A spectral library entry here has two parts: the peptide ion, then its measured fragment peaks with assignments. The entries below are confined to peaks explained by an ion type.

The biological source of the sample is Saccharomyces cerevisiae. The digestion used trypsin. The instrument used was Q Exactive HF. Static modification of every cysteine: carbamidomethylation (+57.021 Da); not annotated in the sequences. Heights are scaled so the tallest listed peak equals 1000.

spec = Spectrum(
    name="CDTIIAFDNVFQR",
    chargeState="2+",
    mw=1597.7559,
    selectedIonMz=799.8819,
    peakList={120.081: (510, "immonium F"), 175.119: (291, "y1"), 276.064: (614, "b2"), 359.102: (1000, "b3-H2O"), 377.113: (968, "b3"), 472.188: (172, "b4-H2O"), 663.358: (648, "y5"), 778.383: (117, "y6"), 925.451: (244, "y7"), 996.489: (674, "y8"), 1109.569: (668, "y9")}
)
Chance of being right: 99%